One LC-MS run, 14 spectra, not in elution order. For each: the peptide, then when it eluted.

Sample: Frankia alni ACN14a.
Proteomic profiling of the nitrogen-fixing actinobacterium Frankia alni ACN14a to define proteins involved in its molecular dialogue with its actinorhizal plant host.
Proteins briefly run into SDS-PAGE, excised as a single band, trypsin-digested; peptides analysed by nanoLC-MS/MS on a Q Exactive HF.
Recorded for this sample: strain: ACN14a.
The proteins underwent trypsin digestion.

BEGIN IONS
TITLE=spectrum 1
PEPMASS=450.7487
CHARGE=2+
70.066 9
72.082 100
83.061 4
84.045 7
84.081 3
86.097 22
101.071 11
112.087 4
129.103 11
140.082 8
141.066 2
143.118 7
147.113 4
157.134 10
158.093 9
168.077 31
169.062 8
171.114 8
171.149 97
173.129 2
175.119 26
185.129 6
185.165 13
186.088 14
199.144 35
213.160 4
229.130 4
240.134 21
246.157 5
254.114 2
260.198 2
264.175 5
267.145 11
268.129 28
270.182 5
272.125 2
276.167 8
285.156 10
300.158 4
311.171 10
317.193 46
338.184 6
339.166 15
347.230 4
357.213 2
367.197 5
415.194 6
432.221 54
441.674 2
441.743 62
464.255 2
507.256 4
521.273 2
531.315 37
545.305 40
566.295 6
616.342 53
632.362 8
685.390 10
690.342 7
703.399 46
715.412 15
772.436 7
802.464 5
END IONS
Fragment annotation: 175.119 = y1, 246.157 = y2, 317.193 = y3, 432.221 = y4, 545.305 = y5, 616.342 = y6, 715.412 = y7, 772.436 = y8, 186.088 = b2, 285.156 = b3, 229.130 = y2-NH3, 415.194 = y4-NH3, 300.158 = y6-NH3++, 168.077 = b2-H2O, 169.062 = b2-NH3, 267.145 = b3-H2O, 268.129 = b3-NH3, 338.184 = b4-H2O, 339.166 = b4-NH3, 566.295 = b6-H2O, 101.071 = a1, 158.093 = a2, 441.743 = precursor-H2O++, 143.118 = internal-VA-CO, 157.134 = internal-AL-CO, 171.114 = internal-VA, 185.129 = internal-AL, 72.082 = immonium V, 84.045 = immonium Q-NH3, 86.097 = immonium L/I, 112.087 = immonium R-NH3
Proposed peptides:
1. QGVALDAAR 99%
Another precursor seems to contribute: VVATPSSLK/2 at m/z 451.27, with 147.113 = y1, 199.144 = b2, 260.198 = y2, 270.182 = b3, 347.230 = y3, 531.315 = y5, 632.362 = y6, 703.399 = y7, 802.464 = y8
Eluted at 23.4 min

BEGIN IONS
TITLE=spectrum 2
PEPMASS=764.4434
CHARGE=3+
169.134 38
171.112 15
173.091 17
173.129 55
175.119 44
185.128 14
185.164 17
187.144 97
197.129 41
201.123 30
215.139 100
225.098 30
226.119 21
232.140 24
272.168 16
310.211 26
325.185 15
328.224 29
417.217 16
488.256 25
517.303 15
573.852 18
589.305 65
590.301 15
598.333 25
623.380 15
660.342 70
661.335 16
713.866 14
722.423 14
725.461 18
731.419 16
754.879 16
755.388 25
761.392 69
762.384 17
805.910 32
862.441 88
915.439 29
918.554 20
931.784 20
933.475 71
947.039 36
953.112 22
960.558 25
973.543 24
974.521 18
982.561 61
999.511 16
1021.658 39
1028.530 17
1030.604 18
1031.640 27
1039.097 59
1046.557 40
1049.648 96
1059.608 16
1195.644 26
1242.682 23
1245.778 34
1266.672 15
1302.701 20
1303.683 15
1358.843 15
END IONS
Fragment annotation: 175.119 = y1, 417.217 = y3, 488.256 = y4, 589.305 = y5, 660.342 = y6, 761.392 = y7, 862.441 = y8, 933.475 = y9, 1046.557 = y10, 1242.682 = y12, 947.039 = y18++, 982.561 = y19++, 1039.097 = y20++, 215.139 = b2, 328.224 = b3, 725.461 = b7, 1049.648 = b10, 573.852 = b11++, 1245.778 = b12, 623.380 = b12++, 1358.843 = b13, 973.543 = y19-H2O++, 197.129 = b2-H2O, 310.211 = b3-H2O, 1031.640 = b10-H2O, 187.144 = a2, 1021.658 = a10, 171.112 = internal-GL, 173.091 = internal-AT, 185.128 = internal-IA, 226.119 = internal-PQ, 325.185 = internal-PQV
Proposed peptides:
1. TLIAGLRPQVPVLATTATANQR 99%
Eluted at 51.0 min

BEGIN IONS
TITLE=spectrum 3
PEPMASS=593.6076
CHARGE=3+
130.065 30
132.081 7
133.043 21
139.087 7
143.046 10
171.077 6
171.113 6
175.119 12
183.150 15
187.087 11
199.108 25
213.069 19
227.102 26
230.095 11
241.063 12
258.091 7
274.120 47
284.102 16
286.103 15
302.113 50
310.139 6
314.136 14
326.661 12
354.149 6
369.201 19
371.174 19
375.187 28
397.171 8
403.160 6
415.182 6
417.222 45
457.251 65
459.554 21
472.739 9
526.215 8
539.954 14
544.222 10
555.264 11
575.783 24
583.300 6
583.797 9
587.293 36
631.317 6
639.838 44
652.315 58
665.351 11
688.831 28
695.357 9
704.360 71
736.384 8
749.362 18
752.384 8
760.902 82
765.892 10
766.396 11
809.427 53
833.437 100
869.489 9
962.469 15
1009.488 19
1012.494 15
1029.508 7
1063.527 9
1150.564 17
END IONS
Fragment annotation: 175.119 = y1, 457.251 = y4, 665.351 = y6, 736.384 = y7, 833.437 = y8, 417.222 = y8++, 1063.527 = y10, 1150.564 = y11, 575.783 = y11++, 688.831 = y13++, 459.554 = y13+++, 302.113 = b2, 403.160 = b3, 472.739 = y9-H2O++, 284.102 = b2-H2O, 274.120 = a2, 314.136 = internal-PES, 415.182 = internal-TPES, 544.222 = internal-PESTE
Proposed peptides:
1. DWTPESTEPAAHPNAR 99%
Another precursor seems to contribute: C[Carbamidomethyl]PIEIRPYPPGEHGR/3 at m/z 593.30, with 258.091 = b2, 369.201 = y3, 371.174 = b3, 555.264 = y5, 652.315 = y6, 1009.488 = y9
Eluted at 27.7 min

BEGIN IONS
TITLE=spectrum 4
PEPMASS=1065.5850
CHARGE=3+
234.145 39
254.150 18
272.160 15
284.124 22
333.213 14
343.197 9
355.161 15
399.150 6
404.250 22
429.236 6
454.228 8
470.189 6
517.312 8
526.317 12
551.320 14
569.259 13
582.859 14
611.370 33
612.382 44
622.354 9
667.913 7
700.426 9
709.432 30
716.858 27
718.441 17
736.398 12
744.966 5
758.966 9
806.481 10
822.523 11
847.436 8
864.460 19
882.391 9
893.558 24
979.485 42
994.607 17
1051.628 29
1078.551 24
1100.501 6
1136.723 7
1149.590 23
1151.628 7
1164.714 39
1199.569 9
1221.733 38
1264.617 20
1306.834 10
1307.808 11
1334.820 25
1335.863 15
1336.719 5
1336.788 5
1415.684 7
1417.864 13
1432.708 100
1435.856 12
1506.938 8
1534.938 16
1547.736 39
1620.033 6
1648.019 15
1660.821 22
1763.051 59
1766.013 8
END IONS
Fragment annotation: 234.145 = y2, 333.213 = y3, 404.250 = y4, 551.320 = y5, 622.354 = y6, 736.398 = y7, 864.460 = y8, 979.485 = y9, 1078.551 = y10, 1149.590 = y11, 1264.617 = y12, 1432.708 = y14, 716.858 = y14++, 1547.736 = y15, 1660.821 = y16, 272.160 = b3, 343.197 = b4, 612.382 = b6, 709.432 = b7, 822.523 = b8, 893.558 = b9, 994.607 = b10, 1051.628 = b11, 526.317 = b11++, 1164.714 = b12, 582.859 = b12++, 1221.733 = b13, 611.370 = b13++, 1334.820 = b14, 667.913 = b14++, 1435.856 = b15, 718.441 = b15++, 1534.938 = b16, 1648.019 = b17, 1763.051 = b18, 847.436 = y8-NH3, 1415.684 = y14-NH3, 254.150 = b3-H2O, 517.312 = b11-H2O++, 1417.864 = b15-H2O, 758.966 = b16-H2O++, 1136.723 = a12, 1506.938 = a16, 1620.033 = a17, 284.124 = internal-DPA, 355.161 = internal-PADA, 399.150 = internal-DPAD, 429.236 = internal-TVLD, 454.228 = internal-PADAV, 569.259 = internal-PADAVD
Proposed peptides:
1. SLAALRPLATGLGLTVLDPADAVDQNAFAVSK 99%
Eluted at 59.2 min

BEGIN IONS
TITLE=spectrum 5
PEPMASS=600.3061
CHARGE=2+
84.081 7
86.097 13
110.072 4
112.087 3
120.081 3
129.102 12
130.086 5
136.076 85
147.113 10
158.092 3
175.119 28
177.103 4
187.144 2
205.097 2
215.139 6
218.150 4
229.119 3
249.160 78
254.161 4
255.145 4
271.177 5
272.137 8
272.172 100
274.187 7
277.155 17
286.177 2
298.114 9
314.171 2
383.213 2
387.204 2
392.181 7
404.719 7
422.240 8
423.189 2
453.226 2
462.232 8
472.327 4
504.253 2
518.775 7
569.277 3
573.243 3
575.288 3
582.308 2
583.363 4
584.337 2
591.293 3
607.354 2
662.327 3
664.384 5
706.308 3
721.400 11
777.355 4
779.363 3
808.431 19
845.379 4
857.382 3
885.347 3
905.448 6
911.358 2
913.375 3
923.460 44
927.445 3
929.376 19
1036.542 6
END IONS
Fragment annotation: 147.113 = y1, 218.150 = y2, 422.240 = y4, 607.354 = y6, 664.384 = y7, 721.400 = y8, 808.431 = y9, 404.719 = y9++, 923.460 = y10, 462.232 = y10++, 1036.542 = y11, 518.775 = y11++, 277.155 = b2, 392.181 = b3, 129.102 = y1-H2O, 130.086 = y1-NH3, 905.448 = y10-H2O, 453.226 = y10-H2O++, 249.160 = a2, 177.103 = internal-GF-CO, 205.097 = internal-GF, 229.119 = internal-LD, 84.081 = immonium K-NH3, 86.097 = immonium L/I, 120.081 = immonium F, 136.076 = immonium Y
Proposed peptides:
1. YLDSGGGKGFAK 99%
Eluted at 19.6 min

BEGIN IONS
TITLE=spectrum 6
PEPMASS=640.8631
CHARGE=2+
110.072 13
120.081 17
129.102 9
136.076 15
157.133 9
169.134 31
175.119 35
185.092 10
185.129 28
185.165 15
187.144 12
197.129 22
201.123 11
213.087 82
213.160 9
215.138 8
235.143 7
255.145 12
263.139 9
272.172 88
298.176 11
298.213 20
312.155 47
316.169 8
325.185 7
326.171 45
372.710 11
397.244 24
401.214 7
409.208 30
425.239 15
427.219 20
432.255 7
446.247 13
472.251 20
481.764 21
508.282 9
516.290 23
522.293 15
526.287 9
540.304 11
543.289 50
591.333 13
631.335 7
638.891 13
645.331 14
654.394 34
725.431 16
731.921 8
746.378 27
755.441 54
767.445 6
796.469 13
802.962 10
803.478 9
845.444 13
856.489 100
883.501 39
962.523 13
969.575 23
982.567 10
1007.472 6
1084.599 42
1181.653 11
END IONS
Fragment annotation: 175.119 = y1, 272.172 = y2, 401.214 = y3, 472.251 = y4, 543.289 = y5, 755.441 = y7, 856.489 = y8, 969.575 = y9, 1084.599 = y10, 1181.653 = y11, 591.333 = y11++, 197.129 = b2, 312.155 = b3, 425.239 = b4, 526.287 = b5, 255.145 = y2-NH3, 508.282 = b5-H2O, 169.134 = a2, 397.244 = a4, 185.092 = internal-PD-CO, 185.165 = internal-IV-CO, 187.144 = internal-IT-CO, 213.087 = internal-PD, 213.160 = internal-IV, 215.138 = internal-IT, 326.171 = internal-PDI, 427.219 = internal-PDIT, 540.304 = internal-PDITI
Proposed peptides:
1. VPDITIVAAEPR 99%
Eluted at 47.0 min

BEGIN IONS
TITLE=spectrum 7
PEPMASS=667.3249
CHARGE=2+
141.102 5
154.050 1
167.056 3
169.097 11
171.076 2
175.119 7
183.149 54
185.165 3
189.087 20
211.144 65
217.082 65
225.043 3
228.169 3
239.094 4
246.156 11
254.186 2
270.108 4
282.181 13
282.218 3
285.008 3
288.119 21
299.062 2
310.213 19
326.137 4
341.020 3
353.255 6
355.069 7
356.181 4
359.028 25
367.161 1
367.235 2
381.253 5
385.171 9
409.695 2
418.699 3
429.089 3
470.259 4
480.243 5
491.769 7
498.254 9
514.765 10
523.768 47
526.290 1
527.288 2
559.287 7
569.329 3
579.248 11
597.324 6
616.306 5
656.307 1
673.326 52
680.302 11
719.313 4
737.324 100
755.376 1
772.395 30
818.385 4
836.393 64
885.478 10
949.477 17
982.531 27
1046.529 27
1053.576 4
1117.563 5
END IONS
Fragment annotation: 175.119 = y1, 246.156 = y2, 680.302 = y6, 737.324 = y7, 836.393 = y8, 418.699 = y8++, 949.477 = y9, 1046.529 = y10, 523.768 = y10++, 1117.563 = y11, 559.287 = y11++, 217.082 = b2, 288.119 = b3, 385.171 = b4, 498.254 = b5, 597.324 = b6, 616.306 = y6-CH4SO, 673.326 = y7-CH4SO, 719.313 = y7-H2O, 772.395 = y8-CH4SO, 818.385 = y8-H2O, 409.695 = y8-H2O++, 885.478 = y9-CH4SO, 982.531 = y10-CH4SO, 491.769 = y10-CH4SO++, 514.765 = y10-H2O++, 527.288 = y11-CH4SO++, 270.108 = b3-H2O, 367.161 = b4-H2O, 480.243 = b5-H2O, 189.087 = a2, 470.259 = a5, 569.329 = a6, 141.102 = internal-AP-CO, 169.097 = internal-AP, 183.149 = internal-PL-CO, 211.144 = internal-PL, 282.181 = internal-APL, 310.213 = internal-PLV, 367.235 = internal-PLVG
Proposed peptides:
1. SEAPLVGTGM[Oxidation]EAR 99%
Eluted at 26.7 min

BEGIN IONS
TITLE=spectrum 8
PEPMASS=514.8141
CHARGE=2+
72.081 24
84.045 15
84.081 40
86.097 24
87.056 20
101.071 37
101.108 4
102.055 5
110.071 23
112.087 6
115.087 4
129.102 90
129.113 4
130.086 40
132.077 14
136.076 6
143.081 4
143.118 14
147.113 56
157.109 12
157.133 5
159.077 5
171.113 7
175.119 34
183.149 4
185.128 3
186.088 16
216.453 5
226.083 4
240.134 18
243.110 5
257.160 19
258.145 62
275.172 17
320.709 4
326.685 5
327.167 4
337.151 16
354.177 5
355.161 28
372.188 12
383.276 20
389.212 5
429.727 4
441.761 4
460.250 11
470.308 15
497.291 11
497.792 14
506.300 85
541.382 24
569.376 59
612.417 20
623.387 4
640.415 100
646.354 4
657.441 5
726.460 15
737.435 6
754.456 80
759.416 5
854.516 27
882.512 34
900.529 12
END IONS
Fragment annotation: 147.113 = y1, 275.172 = y3, 900.529 = y8, 257.160 = b2, 754.456 = b6, 882.512 = b8, 441.761 = b8++, 129.102 = y1-H2O, 130.086 = y1-NH3, 258.145 = y3-NH3, 372.188 = y4-H2O, 240.134 = b2-NH3, 737.435 = b6-NH3, 101.108 = a1, 726.460 = a6, 854.516 = a8, 506.300 = precursor-NH3++, 383.276 = internal-LLR, 84.045 = immonium Q-NH3, 84.081 = immonium K-NH3, 86.097 = immonium L/I, 101.071 = immonium Q, 112.087 = immonium R-NH3, 129.113 = immonium R
Proposed peptides:
1. KQLLRDAGK 90%
Eluted at 15.4 min

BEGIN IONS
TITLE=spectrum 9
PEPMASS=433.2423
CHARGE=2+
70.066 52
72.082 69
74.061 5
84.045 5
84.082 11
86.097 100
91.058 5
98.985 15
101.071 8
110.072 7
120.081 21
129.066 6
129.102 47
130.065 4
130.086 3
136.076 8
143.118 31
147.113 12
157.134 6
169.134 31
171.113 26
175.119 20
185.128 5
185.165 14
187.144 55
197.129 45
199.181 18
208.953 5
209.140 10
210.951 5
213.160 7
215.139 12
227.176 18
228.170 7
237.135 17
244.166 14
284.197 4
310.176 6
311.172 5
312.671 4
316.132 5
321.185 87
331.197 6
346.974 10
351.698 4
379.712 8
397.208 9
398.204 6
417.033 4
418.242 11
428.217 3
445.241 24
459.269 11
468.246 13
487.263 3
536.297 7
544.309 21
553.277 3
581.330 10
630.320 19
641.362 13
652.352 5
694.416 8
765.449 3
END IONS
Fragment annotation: 147.113 = y1, 244.166 = y2, 331.197 = y3, 445.241 = y4, 544.309 = y5, 641.362 = y6, 321.185 = y6++, 129.102 = y1-H2O, 130.086 = y1-NH3, 428.217 = y4-NH3, 312.671 = y6-NH3++, 84.045 = a1, 197.129 = a2, 311.172 = internal-PVN, 398.204 = internal-PVNS, 70.066 = immonium P, 72.082 = immonium V, 84.082 = immonium K-NH3, 86.097 = immonium L/I, 101.071 = immonium Q
Proposed peptides:
1. [Gln->pyro-Glu]-QIPVNSPK 99%
Eluted at 36.8 min

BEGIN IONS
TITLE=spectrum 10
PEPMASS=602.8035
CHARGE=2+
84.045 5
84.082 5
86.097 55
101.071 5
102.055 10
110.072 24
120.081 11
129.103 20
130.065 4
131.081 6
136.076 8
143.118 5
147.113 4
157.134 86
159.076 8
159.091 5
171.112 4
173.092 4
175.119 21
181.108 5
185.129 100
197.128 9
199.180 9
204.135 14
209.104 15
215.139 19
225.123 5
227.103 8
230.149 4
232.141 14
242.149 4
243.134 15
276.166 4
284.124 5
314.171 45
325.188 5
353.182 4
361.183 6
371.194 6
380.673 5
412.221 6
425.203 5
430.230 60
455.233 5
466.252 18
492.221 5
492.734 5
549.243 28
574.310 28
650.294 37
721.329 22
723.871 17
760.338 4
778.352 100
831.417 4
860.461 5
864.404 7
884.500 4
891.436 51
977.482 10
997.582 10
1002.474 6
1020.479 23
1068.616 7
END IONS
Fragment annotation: 175.119 = y1, 232.141 = y2, 361.183 = y3, 492.221 = y4, 549.243 = y5, 650.294 = y6, 721.329 = y7, 778.352 = y8, 891.436 = y9, 1020.479 = y10, 185.129 = b2, 314.171 = b3, 760.338 = y8-H2O, 380.673 = y8-H2O++, 1002.474 = y10-H2O, 157.134 = a2, 131.081 = internal-TG-CO, 143.118 = internal-LG-CO, 159.076 = internal-TG, 171.112 = internal-LG, 173.092 = internal-AT, 215.139 = internal-LE-CO, 225.123 = internal-LE-H2O, 242.149 = internal-LGA, 243.134 = internal-LE, 371.194 = internal-ELGA, 84.045 = immonium E-H2O, 86.097 = immonium L/I, 102.055 = immonium E
Proposed peptides:
1. ALELGATGMEGR 99%
Eluted at 37.8 min

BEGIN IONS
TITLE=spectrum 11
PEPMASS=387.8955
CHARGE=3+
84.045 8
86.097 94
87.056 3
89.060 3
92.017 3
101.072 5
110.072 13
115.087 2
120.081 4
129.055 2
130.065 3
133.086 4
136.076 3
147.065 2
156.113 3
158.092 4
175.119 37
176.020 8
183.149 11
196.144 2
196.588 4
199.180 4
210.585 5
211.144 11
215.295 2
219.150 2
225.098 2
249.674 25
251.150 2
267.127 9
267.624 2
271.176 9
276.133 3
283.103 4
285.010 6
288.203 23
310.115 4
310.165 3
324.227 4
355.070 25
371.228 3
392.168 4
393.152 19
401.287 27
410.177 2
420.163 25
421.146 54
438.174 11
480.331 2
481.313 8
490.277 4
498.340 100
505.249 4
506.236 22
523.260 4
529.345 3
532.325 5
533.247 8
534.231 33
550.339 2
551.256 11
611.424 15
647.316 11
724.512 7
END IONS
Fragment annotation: 175.119 = y1, 288.203 = y2, 401.287 = y3, 498.340 = y4, 249.674 = y4++, 611.424 = y5, 724.512 = y6, 438.174 = b4, 551.256 = b5, 276.133 = b5++, 271.176 = y2-NH3, 480.331 = y4-H2O, 481.313 = y4-NH3, 283.103 = b3-H2O, 420.163 = b4-H2O, 421.146 = b4-NH3, 210.585 = b4-H2O++, 533.247 = b5-H2O, 534.231 = b5-NH3, 267.127 = b5-H2O++, 647.316 = b6-NH3, 101.072 = a1, 158.092 = a2, 410.177 = a4, 523.260 = a5, 183.149 = internal-LP-CO, 211.144 = internal-LP, 251.150 = internal-HL, 310.115 = internal-GDH, 324.227 = internal-LLP, 84.045 = immonium Q-NH3, 86.097 = immonium L/I, 110.072 = immonium H
Proposed peptides:
1. QGDHLLPLLR 99%
Eluted at 44.2 min

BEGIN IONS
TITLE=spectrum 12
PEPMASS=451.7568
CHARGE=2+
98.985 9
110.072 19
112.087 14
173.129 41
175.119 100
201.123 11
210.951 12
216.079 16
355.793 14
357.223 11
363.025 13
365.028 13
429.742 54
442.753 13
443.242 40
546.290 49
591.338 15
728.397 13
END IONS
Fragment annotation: 175.119 = y1, 546.290 = y4, 201.123 = b2, 357.223 = b3, 591.338 = b5, 728.397 = b6, 173.129 = a2, 442.753 = precursor-H2O++, 443.242 = precursor-NH3++, 110.072 = immonium H, 112.087 = immonium R-NH3
Proposed peptides:
1. TVRPHHR 98%
Eluted at 2.7 min

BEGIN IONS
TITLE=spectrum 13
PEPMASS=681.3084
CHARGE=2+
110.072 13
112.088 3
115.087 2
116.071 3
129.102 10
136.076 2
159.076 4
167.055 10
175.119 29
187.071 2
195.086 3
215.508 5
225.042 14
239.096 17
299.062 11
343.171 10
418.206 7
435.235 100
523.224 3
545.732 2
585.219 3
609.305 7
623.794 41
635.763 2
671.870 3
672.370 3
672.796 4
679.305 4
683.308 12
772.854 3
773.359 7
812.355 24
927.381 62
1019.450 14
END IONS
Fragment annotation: 175.119 = y1, 435.235 = y3, 679.305 = y5, 1019.450 = y9, 623.794 = y11++, 187.071 = b2, 343.171 = b3, 683.308 = b7, 812.355 = b8, 927.381 = b9, 418.206 = y3-NH3, 159.076 = a2, 672.796 = precursor-NH3++, 585.219 = internal-PAGDED, 112.088 = immonium R-NH3, 136.076 = immonium Y
Proposed peptides:
1. DARPAGDEDPYR 99%
Eluted at 17.1 min

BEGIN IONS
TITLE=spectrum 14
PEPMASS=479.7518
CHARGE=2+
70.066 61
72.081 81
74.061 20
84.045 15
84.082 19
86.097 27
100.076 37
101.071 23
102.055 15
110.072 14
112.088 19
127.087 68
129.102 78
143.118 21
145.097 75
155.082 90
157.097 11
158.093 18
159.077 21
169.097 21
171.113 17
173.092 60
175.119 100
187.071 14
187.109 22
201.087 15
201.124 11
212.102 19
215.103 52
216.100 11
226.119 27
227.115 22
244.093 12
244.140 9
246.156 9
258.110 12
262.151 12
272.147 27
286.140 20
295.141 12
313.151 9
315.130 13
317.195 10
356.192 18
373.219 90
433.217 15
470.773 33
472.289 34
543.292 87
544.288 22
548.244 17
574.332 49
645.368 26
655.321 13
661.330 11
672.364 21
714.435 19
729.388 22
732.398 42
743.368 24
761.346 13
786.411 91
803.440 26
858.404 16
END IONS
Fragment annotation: 175.119 = y1, 373.219 = y3, 472.289 = y4, 672.364 = y6, 729.388 = y7, 786.411 = y8, 173.092 = b2, 158.093 = y1-NH3, 356.192 = y3-NH3, 155.082 = b2-H2O, 212.102 = b3-H2O, 145.097 = a2, 143.118 = internal-AV-CO, 159.077 = internal-TG, 171.113 = internal-AV, 187.071 = internal-GE, 201.087 = internal-EA, 216.100 = internal-TGG, 244.093 = internal-GGE, 258.110 = internal-GEA, 315.130 = internal-GGEA, 70.066 = immonium P, 72.081 = immonium V, 74.061 = immonium T, 84.045 = immonium E-H2O, 102.055 = immonium E, 112.088 = immonium R-NH3
Proposed peptides:
1. ATGGEAVPTR 99%
Another precursor seems to contribute: VDAEPEAAR/2 at m/z 479.23, with 215.103 = b2, 246.156 = y2, 286.140 = b3, 317.195 = y3, 543.292 = y5, 743.368 = y7
Eluted at 13.8 min